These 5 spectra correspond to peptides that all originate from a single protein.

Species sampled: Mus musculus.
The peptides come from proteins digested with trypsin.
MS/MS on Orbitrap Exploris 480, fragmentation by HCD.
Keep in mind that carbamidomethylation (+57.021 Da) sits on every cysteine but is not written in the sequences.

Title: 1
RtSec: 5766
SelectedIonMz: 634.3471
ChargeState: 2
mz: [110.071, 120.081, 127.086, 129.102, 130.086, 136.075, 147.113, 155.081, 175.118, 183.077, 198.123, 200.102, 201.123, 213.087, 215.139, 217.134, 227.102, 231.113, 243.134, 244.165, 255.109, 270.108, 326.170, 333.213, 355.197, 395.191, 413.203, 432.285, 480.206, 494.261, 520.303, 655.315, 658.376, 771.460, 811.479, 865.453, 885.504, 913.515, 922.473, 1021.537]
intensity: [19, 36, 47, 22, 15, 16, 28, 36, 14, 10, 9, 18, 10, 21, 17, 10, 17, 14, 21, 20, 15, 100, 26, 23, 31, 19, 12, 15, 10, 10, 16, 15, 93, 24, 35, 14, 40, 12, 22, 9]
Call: GPDINLPEVSVK, probability 99%
Assigned peaks:
127.086  a2
129.102  y1-H2O
130.086  y1-NH3
147.113  y1
155.081  b2
213.087  int. PD
227.102  int. PE
270.108  b3
326.170  int. PDI
333.213  y3
413.203  int. PEVS
432.285  y4
480.206  b5-NH3
658.376  y6
771.460  y7
885.504  y8

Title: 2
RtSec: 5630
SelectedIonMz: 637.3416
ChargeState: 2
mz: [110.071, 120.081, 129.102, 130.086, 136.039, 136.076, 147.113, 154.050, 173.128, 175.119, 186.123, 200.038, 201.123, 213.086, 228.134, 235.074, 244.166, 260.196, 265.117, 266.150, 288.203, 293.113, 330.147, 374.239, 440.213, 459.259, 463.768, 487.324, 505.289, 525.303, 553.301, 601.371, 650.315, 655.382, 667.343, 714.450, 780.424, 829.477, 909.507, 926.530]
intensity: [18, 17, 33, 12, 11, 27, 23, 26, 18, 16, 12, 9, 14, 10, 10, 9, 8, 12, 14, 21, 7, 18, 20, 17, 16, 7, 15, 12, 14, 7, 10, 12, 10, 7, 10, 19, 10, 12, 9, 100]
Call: ISM[Oxidation]PDLNLNLK, probability 99%
Assigned peaks:
129.102  y1-H2O
130.086  y1-NH3
147.113  y1
173.128  a2
201.123  b2
213.086  int. PD
228.134  int. LN
235.074  int. SM[Oxidation]
260.196  y2
330.147  b3-H2O
374.239  y3
440.213  int. PDLN
463.768  y8++
487.324  y4
553.301  int. PDLNL
601.371  y5
667.343  int. PDLNLN
714.450  y6
829.477  y7
909.507  y8-NH3
926.530  y8

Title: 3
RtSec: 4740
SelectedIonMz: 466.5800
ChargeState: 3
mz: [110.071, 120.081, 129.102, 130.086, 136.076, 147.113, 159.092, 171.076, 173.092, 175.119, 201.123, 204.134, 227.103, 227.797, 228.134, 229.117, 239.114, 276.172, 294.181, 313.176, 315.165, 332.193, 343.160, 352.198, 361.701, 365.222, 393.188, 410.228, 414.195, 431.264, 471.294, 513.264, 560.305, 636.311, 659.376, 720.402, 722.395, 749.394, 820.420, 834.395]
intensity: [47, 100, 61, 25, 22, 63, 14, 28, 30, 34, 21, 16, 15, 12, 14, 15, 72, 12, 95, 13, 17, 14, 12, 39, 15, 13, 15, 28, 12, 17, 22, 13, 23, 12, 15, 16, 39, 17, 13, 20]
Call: VDINAPEVEVQGK, probability 99%
Assigned peaks:
129.102  y1-H2O
130.086  y1-NH3
147.113  y1
204.134  y2
315.165  y3-NH3
332.193  y3
431.264  y4
513.264  b5
560.305  y5
659.376  y6
820.420  b8-H2O

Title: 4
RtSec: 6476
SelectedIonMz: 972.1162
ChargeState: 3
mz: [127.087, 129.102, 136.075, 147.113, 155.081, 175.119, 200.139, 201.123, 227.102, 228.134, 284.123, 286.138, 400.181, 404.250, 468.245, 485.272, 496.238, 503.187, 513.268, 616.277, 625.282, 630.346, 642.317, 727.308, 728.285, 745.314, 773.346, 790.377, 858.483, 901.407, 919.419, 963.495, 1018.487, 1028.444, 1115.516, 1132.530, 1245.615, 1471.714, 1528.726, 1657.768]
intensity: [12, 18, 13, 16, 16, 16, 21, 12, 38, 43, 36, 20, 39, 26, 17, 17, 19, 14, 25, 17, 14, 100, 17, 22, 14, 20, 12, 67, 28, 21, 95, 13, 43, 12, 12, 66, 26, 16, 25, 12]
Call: GDINIEGPSM[Oxidation]NIEGPELNVECPEGSLK, probability 99%
Assigned peaks:
127.087  int. GP-CO
129.102  y1-H2O
147.113  y1
155.081  int. GP
200.139  int. IN-CO
201.123  int. SL
227.102  int. PE
228.134  int. IN
284.123  int. EGP
286.138  b3
400.181  b4
404.250  y4
485.272  a5
496.238  b5-NH3
513.268  b5
625.282  b6-NH3
630.346  y6
773.346  y7-NH3
790.377  y7
901.407  y8-H2O
919.419  y8
1018.487  y9
1132.530  y10
1245.615  y11
1471.714  y13
1528.726  y14
1657.768  y15

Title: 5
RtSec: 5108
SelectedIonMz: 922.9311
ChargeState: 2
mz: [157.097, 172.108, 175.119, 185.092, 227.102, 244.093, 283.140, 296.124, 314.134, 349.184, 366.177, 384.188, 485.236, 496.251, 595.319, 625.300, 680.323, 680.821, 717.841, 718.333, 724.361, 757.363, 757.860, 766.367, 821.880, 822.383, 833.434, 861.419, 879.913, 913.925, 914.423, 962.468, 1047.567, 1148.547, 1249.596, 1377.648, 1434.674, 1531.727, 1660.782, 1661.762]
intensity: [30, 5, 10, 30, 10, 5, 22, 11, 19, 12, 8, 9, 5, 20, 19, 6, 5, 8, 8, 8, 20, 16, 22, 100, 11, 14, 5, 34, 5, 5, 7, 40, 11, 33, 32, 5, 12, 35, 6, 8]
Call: SPEPGQTWTHEVFSSR, probability 99%
Assigned peaks:
157.097  a2
175.119  y1
185.092  b2
227.102  int. PE
283.140  int. PGQ
296.124  b3-H2O
314.134  b3
349.184  y3
366.177  int. HEV
384.188  int. PGQT
496.251  y4
595.319  y5
625.300  y10++
680.323  y11-H2O++
680.821  y11-NH3++
717.841  y12++
724.361  y6
757.363  y13-H2O++
757.860  y13-NH3++
766.367  y13++
821.880  y14-H2O++
822.383  y14-H2O++ 13C
861.419  y7
913.925  prec-H2O++
914.423  prec-NH3++
962.468  y8
1148.547  y9
1249.596  y10
1377.648  y11
1434.674  y12
1531.727  y13
1660.782  y14

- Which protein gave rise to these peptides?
  AHNAK nucleoprotein (Ahnak, E9Q616).